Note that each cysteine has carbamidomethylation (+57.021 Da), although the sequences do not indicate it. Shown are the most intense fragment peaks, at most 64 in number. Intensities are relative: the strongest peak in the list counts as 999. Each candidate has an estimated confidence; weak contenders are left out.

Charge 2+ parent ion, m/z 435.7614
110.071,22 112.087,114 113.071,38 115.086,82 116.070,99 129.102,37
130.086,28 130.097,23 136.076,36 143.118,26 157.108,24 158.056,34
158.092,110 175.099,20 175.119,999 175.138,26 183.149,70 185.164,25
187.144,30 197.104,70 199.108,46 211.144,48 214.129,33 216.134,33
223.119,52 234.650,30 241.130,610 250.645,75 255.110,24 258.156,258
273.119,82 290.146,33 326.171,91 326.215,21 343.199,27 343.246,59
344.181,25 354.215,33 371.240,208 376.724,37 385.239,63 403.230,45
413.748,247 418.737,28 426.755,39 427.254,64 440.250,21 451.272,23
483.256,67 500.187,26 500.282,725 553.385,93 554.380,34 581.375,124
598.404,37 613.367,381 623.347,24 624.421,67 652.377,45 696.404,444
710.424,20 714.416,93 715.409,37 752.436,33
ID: TRIPLDR (0.99)
Mods: none
Formula: C37H67N13O11
Theoretical neutral mass: 869.5083 Da
Mass error: -0.1 ppm
Explained intensity: 75%
Cleavages seen: 6 of 6
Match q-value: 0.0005
Species: Homo sapiens
Neutral mass: 869.508 Da
Order not fixed by the main ion series: none
Fragment ions:
mz,ion
175.119,y1
290.146,y2
403.230,y3
500.282,y4
250.645,y4^2
613.367,y5
385.239,y6^2
258.156,b2
371.240,b3
234.650,b4^2
581.375,b5
696.404,b6
157.108,y1-18
158.092,y1-17
273.119,y2-17
483.256,y4-17
752.436,y6-17
376.724,y6-17^2
241.130,b2-17
354.215,b3-17
343.246,a3
553.385,a5
426.755,precursor-18^2
183.149,int. IP-28
211.144,int. IP
326.171,int. PLD
112.087,Imm-R-17

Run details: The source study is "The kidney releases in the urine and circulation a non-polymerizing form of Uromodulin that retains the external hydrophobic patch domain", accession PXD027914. Organism(s): Homo sapiens. Experimental condition: material: urine; method: Orbitrap Exploris 480, FAIMS 3 compensation voltages, 180 min gradient. For digestion, trypsin was used. The experiment used HCD for fragmentation.